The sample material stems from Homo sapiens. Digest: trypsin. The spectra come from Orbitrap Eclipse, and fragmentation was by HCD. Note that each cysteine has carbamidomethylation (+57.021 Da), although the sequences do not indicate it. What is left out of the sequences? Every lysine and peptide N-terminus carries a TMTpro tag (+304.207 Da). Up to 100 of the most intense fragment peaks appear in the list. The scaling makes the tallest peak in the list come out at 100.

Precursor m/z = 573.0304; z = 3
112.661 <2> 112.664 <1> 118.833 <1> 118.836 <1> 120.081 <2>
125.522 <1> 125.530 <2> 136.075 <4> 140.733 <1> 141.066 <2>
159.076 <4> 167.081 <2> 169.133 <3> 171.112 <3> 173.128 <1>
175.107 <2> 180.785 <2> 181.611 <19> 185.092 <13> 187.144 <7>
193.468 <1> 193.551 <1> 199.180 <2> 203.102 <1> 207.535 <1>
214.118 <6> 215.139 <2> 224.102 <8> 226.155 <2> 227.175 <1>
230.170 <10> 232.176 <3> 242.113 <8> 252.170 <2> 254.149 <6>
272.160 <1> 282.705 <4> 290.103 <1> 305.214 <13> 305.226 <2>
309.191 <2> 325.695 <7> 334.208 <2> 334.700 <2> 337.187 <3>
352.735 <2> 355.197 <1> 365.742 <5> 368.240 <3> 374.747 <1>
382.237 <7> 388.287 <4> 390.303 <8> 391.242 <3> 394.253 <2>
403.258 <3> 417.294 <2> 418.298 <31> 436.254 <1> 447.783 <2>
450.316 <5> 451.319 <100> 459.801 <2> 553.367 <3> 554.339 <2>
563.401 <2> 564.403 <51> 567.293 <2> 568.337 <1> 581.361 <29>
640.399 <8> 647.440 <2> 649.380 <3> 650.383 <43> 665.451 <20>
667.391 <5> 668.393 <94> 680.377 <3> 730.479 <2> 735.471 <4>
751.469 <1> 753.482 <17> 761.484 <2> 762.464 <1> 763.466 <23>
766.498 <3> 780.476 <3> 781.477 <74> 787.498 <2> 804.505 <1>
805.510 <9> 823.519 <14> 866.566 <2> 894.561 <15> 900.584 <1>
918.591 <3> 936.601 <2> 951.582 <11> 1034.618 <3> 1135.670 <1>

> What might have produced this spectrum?
LYSILGTTLK
Match probability: 99%
Lower-ranked matches: none in contention

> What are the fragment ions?
  136.075 imm Y
  141.066 int(GT-H2O)
  159.076 int(GT)
  171.112 int(LG)
  175.107 int(TT-CO)
  185.092 int(TT-H2O)
  187.144 int(TL-CO)
  199.180 int(IL-CO)
  203.102 int(TT)
  215.139 int(TL)
  227.175 int(IL)
  254.149 int(LGT-H2O)
  272.160 int(LGT)
  282.705 y2++
  305.214 whole tag
  374.747 y4-H2O++
  390.303 a1+
  403.258 y5-H2O++
  418.298 b1+
  451.319 y1+
  459.801 y6-H2O++
  553.367 a2+
  564.403 y2+
  581.361 b2+
  640.399 a3+
  647.440 y3-H2O+
  650.383 b3-H2O+
  665.451 y3+
  668.393 b3+
  753.482 a4+
  763.466 b4-H2O+
  766.498 y4+
  781.477 b4+
  805.510 y5-H2O+
  823.519 y5+
  866.566 a5+
  894.561 b5+
  918.591 y6-H2O+
  936.601 y6+
  951.582 b6+
  1034.618 b7-H2O+
  1135.670 b8-H2O+

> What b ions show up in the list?
b1, b2, b3, b4, b5 and b6.

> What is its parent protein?
WD repeat-containing protein 1 (WDR1, O75083), residues 471 to 480.

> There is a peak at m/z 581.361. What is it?
It is b2+ at m/z 581.361: the first 2 residues (LY), charge 1+.

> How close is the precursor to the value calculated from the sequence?
Expected m/z 573.0300; deviation +0.6 ppm.